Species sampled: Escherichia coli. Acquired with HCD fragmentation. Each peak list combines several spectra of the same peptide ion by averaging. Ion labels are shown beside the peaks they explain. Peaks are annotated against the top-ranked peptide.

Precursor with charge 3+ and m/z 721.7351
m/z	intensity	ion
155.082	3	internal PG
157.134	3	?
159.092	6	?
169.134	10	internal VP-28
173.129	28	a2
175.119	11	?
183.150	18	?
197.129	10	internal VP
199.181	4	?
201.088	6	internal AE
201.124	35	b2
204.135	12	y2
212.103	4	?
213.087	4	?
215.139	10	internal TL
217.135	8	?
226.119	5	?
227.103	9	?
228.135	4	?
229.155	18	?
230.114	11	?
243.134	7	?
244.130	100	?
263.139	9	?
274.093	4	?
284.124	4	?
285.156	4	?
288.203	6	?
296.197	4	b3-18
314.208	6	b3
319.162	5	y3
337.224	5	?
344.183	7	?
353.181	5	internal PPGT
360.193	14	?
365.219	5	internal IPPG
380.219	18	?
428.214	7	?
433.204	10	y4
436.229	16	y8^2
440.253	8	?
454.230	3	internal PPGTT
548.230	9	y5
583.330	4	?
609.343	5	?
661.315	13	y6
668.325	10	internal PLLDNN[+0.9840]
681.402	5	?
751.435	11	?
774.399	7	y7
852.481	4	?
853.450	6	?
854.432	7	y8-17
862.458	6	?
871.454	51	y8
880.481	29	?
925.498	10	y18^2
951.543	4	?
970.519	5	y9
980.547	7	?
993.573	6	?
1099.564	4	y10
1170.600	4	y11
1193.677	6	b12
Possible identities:
1) SIIPPGTTLLAEVPLLDNN[+0.9840]GK (near certain)
Elemental formula: C97H163N23O32
Calculated monoisotopic mass: 2162.1835 Da
Intensity explained: 43%
Protein: Membrane-bound lytic murein transglycosylase A (mltA, P0A935)
Position in protein: 283-303
Taxon: Escherichia coli